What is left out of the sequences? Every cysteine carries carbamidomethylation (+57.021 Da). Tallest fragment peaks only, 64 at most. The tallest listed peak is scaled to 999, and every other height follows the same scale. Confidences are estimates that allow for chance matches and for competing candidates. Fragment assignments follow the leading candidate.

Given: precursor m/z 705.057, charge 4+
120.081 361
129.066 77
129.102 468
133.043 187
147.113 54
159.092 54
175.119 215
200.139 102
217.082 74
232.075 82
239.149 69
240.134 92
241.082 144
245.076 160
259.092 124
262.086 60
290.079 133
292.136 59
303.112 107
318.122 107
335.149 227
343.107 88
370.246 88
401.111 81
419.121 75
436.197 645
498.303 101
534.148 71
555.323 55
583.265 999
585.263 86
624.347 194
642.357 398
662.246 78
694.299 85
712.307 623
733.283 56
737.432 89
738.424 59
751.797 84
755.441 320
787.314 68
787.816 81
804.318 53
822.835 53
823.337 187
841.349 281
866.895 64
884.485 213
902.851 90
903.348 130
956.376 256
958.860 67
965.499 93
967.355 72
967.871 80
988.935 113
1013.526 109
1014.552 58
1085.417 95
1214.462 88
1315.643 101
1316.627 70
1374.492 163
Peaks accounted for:
ion	m/z
y4	583.265
y3	436.197
y5	712.307
b7	642.357
b2-H2O(2+)	120.081
b8	755.441
y6	841.349
y7	956.376
y2	335.149
y1	175.119
b9	884.485
b7-H2O	624.347
imm(C(cam))	133.043
y6-H2O	823.337
y10	1374.492
int ED	245.076
int EE-H2O	241.082
int EC	290.079
y14(2+) 13C	903.348
int EE	259.092
b18(2+)	988.935
b10	1013.526
y2-NH3	318.122
int CAA	303.112
int AK	200.139
b5	498.303
y8	1085.417
b2-NH3	240.134
y14(2+)	902.851
b8-H2O	737.432
b3	370.246
y9	1214.462
y5-H2O	694.299
y11(2+)	751.797
int CA	232.075
int EEC-H2O	401.111
y12(2+) 13C	787.816
int GA	129.066
int EEC	419.121
int ED-CO	217.082
int CEED	534.148
b2-H2O	239.149
y12(2+)	787.314
y15-NH3(2+)	958.860
b16(2+)	866.895
int TC	262.086
y4(2+)	292.136
b6	555.323
y13(2+)	822.835
Ranked matches:
1. KQLGAGSIEECAAKCEEDEEFTCR	very strong, 99%
Elemental formula: C113H181N33O45S3
Explained intensity: 85%
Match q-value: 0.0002
From protein: Plasminogen (PLG, P00747)
Location: 39-62
Taxon: Homo sapiens
Stretches of unproven order: K1-L3, G4-A5

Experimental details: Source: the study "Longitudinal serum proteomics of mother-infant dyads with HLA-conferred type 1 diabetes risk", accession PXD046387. Species of origin: Homo sapiens. The digesting enzyme was trypsin. Instrument and fragmentation method: Q Exactive HF, HCD.